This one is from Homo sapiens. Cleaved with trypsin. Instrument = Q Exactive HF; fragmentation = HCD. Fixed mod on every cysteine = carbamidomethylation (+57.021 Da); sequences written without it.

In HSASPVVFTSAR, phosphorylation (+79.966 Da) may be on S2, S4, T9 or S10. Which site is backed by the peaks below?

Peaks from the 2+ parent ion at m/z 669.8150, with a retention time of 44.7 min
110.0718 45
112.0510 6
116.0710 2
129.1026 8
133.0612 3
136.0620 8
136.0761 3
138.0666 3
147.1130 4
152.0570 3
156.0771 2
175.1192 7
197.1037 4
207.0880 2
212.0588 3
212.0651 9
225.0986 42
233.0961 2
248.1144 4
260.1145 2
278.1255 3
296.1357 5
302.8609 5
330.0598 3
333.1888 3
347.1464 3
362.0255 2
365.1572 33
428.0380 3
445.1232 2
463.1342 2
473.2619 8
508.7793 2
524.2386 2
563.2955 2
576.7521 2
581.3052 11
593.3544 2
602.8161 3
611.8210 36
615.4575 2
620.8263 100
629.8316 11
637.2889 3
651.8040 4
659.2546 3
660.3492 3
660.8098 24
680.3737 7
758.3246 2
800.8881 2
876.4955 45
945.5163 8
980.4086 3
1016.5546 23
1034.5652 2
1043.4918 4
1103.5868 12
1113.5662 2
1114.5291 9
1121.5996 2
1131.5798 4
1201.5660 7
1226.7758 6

S4 fits b2 at 225.0986, b3 at 296.1357 and y10 at 1114.5291; the alternative, S2, fails to. The ions y5 at 581.3052, y6 at 680.3737 and y8 at 876.4955 fit S4 and not T9. Modification at S4 explains y5 at 581.3052, y6 at 680.3737 and y8 at 876.4955; modification at S10 does not. The peptide is HSAS(+79.97)PVVFTSAR, with the modification on S4.

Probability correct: 99%
Peak annotations: 110.0718: imm H; 175.1192: y1; 197.1037: a2; 207.0880: b2-H2O; 225.0986: b2; 278.1255: b3-H2O; 296.1357: b3; 333.1888: y3; 365.1572: b4-H3PO4; 445.1232: b4-H2O; 463.1342: b4; 473.2619: y9-H3PO4++; 508.7793: y10-H3PO4++; 563.2955: y5-H2O; 581.3052: y5; 620.8263: precursor-H3PO4++; 659.2546: b6; 660.3492: b7-H3PO4; 660.8098: precursor-H2O++; 680.3737: y6; 758.3246: b7; 876.4955: y8; 945.5163: y9-H3PO4; 1016.5546: y10-H3PO4; 1043.4918: y9; 1103.5868: y11-H3PO4; 1114.5291: y10; 1201.5660: y11